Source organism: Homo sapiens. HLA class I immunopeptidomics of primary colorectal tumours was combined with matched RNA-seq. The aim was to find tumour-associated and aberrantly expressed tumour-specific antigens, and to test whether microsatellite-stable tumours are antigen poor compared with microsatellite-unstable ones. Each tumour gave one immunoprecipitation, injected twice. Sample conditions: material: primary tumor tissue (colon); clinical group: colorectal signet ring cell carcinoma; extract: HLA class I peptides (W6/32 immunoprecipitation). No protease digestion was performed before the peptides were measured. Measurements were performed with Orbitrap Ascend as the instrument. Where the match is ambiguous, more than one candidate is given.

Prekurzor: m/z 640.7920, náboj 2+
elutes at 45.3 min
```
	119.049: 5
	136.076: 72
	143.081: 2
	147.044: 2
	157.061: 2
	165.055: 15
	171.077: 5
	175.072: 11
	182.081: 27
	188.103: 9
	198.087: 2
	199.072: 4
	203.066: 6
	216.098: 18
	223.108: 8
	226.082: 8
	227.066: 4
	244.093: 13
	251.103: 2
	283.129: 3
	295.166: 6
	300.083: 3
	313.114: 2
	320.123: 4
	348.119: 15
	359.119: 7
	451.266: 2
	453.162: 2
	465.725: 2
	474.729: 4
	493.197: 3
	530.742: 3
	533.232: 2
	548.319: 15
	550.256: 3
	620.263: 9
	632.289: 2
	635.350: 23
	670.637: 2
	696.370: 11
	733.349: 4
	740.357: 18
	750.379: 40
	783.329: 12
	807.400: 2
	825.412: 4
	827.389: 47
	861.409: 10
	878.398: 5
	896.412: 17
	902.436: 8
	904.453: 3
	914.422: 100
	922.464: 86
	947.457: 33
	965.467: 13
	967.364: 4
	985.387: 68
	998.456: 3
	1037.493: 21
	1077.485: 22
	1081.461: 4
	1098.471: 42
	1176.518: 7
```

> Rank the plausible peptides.
1. NEDPEGSRITY (confidence 99%)

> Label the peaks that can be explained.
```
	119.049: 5 n/a
	136.076: 72 immonium Y
	143.081: 2 n/a
	147.044: 2 n/a
	157.061: 2 n/a
	165.055: 15 n/a
	171.077: 5 n/a
	175.072: 11 n/a
	182.081: 27 y1
	188.103: 9 n/a
	198.087: 2 n/a
	199.072: 4 n/a
	203.066: 6 n/a
	216.098: 18 a2
	223.108: 8 n/a
	226.082: 8 b2-H2O
	227.066: 4 b2-NH3
	244.093: 13 b2
	251.103: 2 n/a
	283.129: 3 y2
	295.166: 6 n/a
	300.083: 3 n/a
	313.114: 2 n/a
	320.123: 4 n/a
	348.119: 15 n/a
	359.119: 7 b3
	451.266: 2 n/a
	453.162: 2 n/a
	465.725: 2 n/a
	474.729: 4 n/a
	493.197: 3 n/a
	530.742: 3 n/a
	533.232: 2 n/a
	548.319: 15 n/a
	550.256: 3 b10++
	620.263: 9 n/a
	632.289: 2 n/a
	635.350: 23 n/a
	670.637: 2 n/a
	696.370: 11 y6
	733.349: 4 n/a
	740.357: 18 n/a
	750.379: 40 n/a
	783.329: 12 n/a
	807.400: 2 y7-H2O
	825.412: 4 y7
	827.389: 47 n/a
	861.409: 10 n/a
	878.398: 5 n/a
	896.412: 17 n/a
	902.436: 8 n/a
	904.453: 3 y8-H2O
	914.422: 100 n/a
	922.464: 86 y8
	947.457: 33 n/a
	965.467: 13 n/a
	967.364: 4 n/a
	985.387: 68 n/a
	998.456: 3 b9
	1037.493: 21 y9
	1077.485: 22 n/a
	1081.461: 4 n/a
	1098.471: 42 n/a
	1176.518: 7 n/a
```
Probable second peptide in the scan: DSYSSSRSDLY, charge 2, m/z 640.28; its peaks: 203.066: b2; 295.166: y2; 453.162: b4; 740.357: y6; 783.329: b7; 827.389: y7; 914.422: y8; 985.387: b9; 1077.485: y9; 1098.471: b10